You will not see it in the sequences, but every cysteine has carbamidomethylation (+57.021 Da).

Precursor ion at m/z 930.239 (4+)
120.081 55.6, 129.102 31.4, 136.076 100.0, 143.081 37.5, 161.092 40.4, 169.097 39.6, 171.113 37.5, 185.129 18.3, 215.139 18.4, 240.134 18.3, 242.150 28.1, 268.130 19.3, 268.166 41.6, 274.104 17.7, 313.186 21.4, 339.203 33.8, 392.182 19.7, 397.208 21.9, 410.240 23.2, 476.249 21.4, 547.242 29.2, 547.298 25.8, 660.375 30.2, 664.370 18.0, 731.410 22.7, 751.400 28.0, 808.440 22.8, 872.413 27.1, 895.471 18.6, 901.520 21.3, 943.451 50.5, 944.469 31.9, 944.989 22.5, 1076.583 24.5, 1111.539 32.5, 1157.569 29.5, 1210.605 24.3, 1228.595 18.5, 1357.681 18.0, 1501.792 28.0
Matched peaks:
161.092: y2 +AA
171.113: b2 +VA
242.150: b3 +A
313.186: b4 +A
476.249: b5 +Y
660.375: b7 +AI
731.410: b8 +A
901.520: b10 +GI
1501.792: b15
751.400: b15(2+)
143.081: y2-H2O
169.097: AP internal
185.129: AI internal
240.134: APA internal
268.166: VAP internal
274.104: SAD internal
339.203: VAPA internal
392.182: DYI internal
397.208: PEVA internal
410.240: PAVAA internal
120.081: imm(F)
136.076: imm(Y)
Proposed sequence: VAAAYAIAGIVKDEELSADYIIPSTFNPEVAPAVAAA, probable
Modifications: none; Elemental formula: C170H265N39O54; Monoisotopic mass: 3716.9189 Da; Bond coverage: 9 of 36; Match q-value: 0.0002; Precursor neutral mass: 3716.927 Da; Cleavage: one end was not made by the enzyme; Order not shown by the fragments: V1-A2, A6-I7, G9-I10, V11-E15, L16-A35

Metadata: The proteins underwent trypsin digestion. How were the spectra acquired? On Orbitrap Exploris 480, using HCD.